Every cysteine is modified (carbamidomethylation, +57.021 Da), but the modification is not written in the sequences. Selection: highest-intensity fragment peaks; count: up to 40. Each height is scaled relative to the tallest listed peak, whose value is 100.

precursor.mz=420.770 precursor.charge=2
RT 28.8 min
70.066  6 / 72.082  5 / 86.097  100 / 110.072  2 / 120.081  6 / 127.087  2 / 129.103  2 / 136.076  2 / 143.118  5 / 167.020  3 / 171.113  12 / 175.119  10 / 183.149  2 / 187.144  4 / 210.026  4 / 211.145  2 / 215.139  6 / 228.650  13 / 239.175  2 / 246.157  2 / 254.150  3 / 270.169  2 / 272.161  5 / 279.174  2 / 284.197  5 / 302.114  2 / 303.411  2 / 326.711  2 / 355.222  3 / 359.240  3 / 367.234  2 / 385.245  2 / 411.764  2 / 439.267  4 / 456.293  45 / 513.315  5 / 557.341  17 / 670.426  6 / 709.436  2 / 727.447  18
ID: LGLTPLAR (prob. 99%)
Chemical formula: C38H69N11O10
Cleavages seen: 7 of 7
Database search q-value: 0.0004
From protein: Acetyl-CoA acetyltransferase (atoB, A0A0S4KN93)
Precursor neutral mass: 839.525 Da
Residues the ladder does not order: none
Peaks accounted for: y1 (175.119), y2 (246.157), y3 (359.240), y4 (456.293), y4++ (228.650), y5 (557.341), y5++ (279.174), y6 (670.426), y7 (727.447), b2 (171.113), b3 (284.197), b4 (385.245), y4-NH3 (439.267), y5-H2O++ (270.169), y6-H2O++ (326.711), y7-H2O (709.436), y7-H2O++ (355.222), b4-H2O (367.234), a2 (143.118), prec-H2O++ (411.764), internal PL-CO (183.149), internal LT-CO (187.144), internal PL (211.145), internal LT (215.139), internal GLT-H2O (254.150), internal GLT (272.161), immonium P (70.066), immonium L/I (86.097)

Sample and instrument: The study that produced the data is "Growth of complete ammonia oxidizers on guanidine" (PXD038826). The specimen is from Candidatus Nitrospira inopinata. The enzyme used for digestion was trypsin. How were the spectra acquired? On Q Exactive HF, using HCD.